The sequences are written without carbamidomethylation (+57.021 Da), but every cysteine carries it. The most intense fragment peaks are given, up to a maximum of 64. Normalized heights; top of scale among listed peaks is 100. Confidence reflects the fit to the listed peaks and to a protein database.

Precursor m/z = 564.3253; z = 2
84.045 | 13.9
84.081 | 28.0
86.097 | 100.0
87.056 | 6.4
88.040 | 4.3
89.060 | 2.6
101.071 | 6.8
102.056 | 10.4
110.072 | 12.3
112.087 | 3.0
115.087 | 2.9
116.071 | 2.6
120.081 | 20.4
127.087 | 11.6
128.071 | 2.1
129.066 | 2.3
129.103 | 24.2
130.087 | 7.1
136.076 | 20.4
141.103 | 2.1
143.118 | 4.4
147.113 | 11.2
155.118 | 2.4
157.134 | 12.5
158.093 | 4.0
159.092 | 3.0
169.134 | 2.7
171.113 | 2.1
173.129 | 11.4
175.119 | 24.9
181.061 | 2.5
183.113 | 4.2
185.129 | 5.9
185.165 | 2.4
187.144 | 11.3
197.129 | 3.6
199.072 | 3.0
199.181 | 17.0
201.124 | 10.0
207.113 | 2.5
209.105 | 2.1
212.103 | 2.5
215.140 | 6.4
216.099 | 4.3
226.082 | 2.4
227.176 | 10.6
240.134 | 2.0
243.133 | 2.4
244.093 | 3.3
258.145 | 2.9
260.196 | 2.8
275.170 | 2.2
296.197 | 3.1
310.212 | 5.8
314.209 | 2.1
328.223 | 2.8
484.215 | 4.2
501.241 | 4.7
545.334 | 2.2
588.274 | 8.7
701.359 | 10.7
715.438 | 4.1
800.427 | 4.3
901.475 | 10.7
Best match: ILTVLSPNDR
Probability: 99%
Modified residues: none
Mass error: +1.3 ppm
Intensity explained: 43%
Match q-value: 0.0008
Cleavage: one end was not made by the enzyme
Ions assigned:
* 86.097 = imm(L/I)
* 175.119 = y1
* 199.181 = a2
* 901.475 = y8
* 701.359 = y6
* 227.176 = b2
* 588.274 = y5
* 87.056 = imm(N)
* 310.212 = b3-H2O
* 501.241 = y4
* 88.040 = imm(D)
* 800.427 = y7
* 484.215 = y4-NH3
* 158.093 = y1-NH3
* 296.197 = internal LTV-H2O
* 112.087 = imm(R-NH3)
* 328.223 = b3
* 314.209 = internal LTV

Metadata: For digestion, trypsin was used. Fragmentation by HCD.